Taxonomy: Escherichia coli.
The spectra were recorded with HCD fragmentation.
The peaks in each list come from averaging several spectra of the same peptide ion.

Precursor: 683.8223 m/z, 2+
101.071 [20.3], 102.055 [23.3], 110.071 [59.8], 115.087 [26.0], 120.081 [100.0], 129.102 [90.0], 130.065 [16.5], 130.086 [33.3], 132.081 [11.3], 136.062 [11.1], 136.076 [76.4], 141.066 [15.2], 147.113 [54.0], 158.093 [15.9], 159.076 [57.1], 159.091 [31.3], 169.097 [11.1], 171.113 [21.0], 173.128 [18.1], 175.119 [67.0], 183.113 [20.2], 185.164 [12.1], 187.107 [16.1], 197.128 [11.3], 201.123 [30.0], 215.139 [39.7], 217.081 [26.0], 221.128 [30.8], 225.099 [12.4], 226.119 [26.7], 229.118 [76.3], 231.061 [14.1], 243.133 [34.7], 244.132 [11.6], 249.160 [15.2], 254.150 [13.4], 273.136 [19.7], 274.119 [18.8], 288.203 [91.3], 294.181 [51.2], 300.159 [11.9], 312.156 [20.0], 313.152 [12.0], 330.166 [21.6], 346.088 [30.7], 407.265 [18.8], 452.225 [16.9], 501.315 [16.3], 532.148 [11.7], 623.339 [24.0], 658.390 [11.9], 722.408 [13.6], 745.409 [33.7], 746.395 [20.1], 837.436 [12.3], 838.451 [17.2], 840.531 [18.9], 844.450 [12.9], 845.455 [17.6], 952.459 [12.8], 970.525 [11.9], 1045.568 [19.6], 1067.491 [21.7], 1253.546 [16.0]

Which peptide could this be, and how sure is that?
{"LN(deam)ADDDVSEIFK": "99%"}

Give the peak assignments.
147.113,y(1)
294.181,y(2)
407.265,y(3)
623.339,y(5)
722.408,y(6)
837.436,y(7)
952.459,y(8)
1067.491,y(9)
1253.546,y(11)
229.118,b(2)
300.159,b(3)
129.102,y(1)-H2O
130.086,y(1)-NH3
201.123,a(2)
312.156,int. SEI-H2O
330.166,int. SEI
346.088,int. DDD
102.055,immonium E
120.081,immonium F

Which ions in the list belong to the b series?
b2 and b3.

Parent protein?
Anaerobic ribonucleoside-triphosphate reductase (nrdD, P28903), residues 470 to 481.

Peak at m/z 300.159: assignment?
m/z 300.159 is assigned as b(3), that is, the first 3 residues (LNA), charge 1+.

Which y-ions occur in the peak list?
y1, y2, y3, y5, y6, y7, y8, y9 and y11.